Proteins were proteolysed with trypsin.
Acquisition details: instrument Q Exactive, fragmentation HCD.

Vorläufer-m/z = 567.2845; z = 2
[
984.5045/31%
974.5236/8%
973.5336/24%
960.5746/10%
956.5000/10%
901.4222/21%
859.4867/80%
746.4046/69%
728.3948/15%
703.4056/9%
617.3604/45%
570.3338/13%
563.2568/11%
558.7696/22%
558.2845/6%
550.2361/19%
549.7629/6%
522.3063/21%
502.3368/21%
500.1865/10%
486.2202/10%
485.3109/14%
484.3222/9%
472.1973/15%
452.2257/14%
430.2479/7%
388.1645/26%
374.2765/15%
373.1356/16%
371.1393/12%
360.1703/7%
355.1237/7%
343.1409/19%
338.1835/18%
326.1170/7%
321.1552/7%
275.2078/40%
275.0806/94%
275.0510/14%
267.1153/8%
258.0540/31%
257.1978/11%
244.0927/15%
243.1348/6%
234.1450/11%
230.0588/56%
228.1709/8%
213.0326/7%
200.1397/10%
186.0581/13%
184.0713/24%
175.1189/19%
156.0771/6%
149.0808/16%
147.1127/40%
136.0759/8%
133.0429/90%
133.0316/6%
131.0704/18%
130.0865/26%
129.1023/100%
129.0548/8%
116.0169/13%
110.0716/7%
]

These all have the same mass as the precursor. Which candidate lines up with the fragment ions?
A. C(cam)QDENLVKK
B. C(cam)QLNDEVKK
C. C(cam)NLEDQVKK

Answer: C
In terms of matched b and y ions, the counts are 4 for A, 4 for B and 11 for C.

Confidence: confident, 99%
Labelled peaks: 129.1023 [y1-H2O], 130.0865 [y1-NH3], 133.0429 [a1], 147.1127 [y1], 228.1709 [int VK], 243.1348 [int LE], 244.0927 [int DQ], 257.1978 [y2-H2O], 258.0540 [b2-NH3], 275.0806 [b2], 275.2078 [y2], 355.1237 [int EDQ-H2O], 360.1703 [a3], 371.1393 [b3-NH3], 373.1356 [int EDQ], 374.2765 [y3], 388.1645 [b3], 430.2479 [y7²⁺], 484.3222 [y4-H2O], 485.3109 [y4-NH3], 486.2202 [int LEDQ], 500.1865 [b4-NH3], 502.3368 [y4], 558.2845 [prec-H2O²⁺], 558.7696 [prec-NH3²⁺], 617.3604 [y5], 728.3948 [y6-H2O], 746.4046 [y6], 859.4867 [y7], 956.5000 [y8-NH3], 973.5336 [y8]